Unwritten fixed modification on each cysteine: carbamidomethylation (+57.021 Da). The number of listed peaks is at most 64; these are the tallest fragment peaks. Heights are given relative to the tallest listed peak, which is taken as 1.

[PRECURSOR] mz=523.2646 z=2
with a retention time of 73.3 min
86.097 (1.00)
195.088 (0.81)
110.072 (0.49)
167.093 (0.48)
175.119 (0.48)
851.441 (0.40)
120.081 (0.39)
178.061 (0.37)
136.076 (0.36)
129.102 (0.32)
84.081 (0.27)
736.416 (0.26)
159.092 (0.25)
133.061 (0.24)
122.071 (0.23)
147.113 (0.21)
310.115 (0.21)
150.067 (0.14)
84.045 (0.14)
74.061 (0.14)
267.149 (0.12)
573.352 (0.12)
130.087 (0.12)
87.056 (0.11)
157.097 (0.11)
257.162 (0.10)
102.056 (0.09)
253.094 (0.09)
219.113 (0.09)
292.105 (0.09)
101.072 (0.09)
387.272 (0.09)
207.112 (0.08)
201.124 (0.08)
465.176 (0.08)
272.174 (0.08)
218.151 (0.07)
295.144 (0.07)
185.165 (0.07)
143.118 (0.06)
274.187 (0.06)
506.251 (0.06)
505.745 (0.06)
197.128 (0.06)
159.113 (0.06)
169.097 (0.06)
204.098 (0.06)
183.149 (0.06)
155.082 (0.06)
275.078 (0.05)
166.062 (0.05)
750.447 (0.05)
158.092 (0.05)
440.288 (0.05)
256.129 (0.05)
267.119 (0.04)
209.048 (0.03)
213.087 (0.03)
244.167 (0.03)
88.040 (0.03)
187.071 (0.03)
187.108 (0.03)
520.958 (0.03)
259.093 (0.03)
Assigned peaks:
| m/z | ion |
|---|---|
| 175.119 | y1 +R |
| 274.187 | y2 +V |
| 387.272 | y3 +I |
| 573.352 | y4 +W |
| 736.416 | y5 +Y |
| 851.441 | y6 +D |
| 195.088 | b2 +GH |
| 310.115 | b3 +D |
| 158.092 | y1-17 |
| 257.162 | y2-17 |
| 292.105 | b3-18 |
| 167.093 | a2 |
| 253.094 | int HD |
| 465.176 | int DYW |
| 86.097 | immonium L/I |
| 88.040 | immonium D |
| 110.072 | immonium H |
| 136.076 | immonium Y |
| 159.092 | immonium W |
Assignment: GHDYWIVR
ID confidence: high, 99%
Alternatives: none
Molecular formula: C49H68N14O12; Calculated mass: 1044.5141 Da; Matched intensity: 54%; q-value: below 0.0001; Observed mass: 1044.515 Da; Stretches of unproven order: G1-H2

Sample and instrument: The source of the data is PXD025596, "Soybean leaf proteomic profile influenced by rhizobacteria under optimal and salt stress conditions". The biological source of the sample is Glycine max. Leaf protein extracted with a plant total protein kit after methanol/acetone washes, tryptic digestion, shotgun LC-MS/MS on Orbitrap, Mascot search against soybean RefSeq. Proteins were cut into peptides with trypsin. Tandem mass spectra were obtained on Q Exactive HF.